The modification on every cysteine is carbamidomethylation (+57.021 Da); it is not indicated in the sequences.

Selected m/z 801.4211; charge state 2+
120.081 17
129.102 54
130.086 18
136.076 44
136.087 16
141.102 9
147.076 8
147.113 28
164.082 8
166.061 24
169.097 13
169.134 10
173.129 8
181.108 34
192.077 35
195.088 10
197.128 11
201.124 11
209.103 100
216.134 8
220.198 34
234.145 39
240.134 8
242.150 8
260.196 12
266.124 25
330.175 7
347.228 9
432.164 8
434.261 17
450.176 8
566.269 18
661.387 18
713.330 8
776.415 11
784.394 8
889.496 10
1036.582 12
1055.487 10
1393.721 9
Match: AHGSNVFLDGGLSLSK
Certainty: 99%
Molecular formula: C70H112N20O23
Precursor error: +4.2 ppm
Share of listed intensity explained: 63%
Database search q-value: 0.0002
Protein match: Rhoptry neck protein 3 (PF3D7_1252100, Q8I4R5)
Position in protein: 1520-1535
Organism: Plasmodium falciparum
Measured neutral mass: 1600.828 Da
Identified fragments:
b2	209.103
y1-H2O	129.102
y2	234.145
a2	181.108
y1	147.113
b3	266.124
y1-NH3	130.086
y7	661.387
b6	566.269
immonium F	120.081
y4	434.261
y8	776.415
int LS	201.124
y9	889.496
b11	1055.487
int HG	195.088
y3	347.228
y14	1393.721
b7	713.330
y2-H2O	216.134
int LS-CO	173.129
b5-NH3	450.176

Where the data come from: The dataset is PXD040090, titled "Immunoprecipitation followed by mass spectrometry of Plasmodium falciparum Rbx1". The origin of the sample is Plasmodium falciparum 3D7. Recorded for this sample: genotype: episomal PfRbx1-myc expression; treatment: Myc-Trap immunoprecipitation; extract: anti-Myc immunoprecipitate eluate. enzyme=trypsin. Fragmentation was carried out by HCD, with Q Exactive HF as the instrument.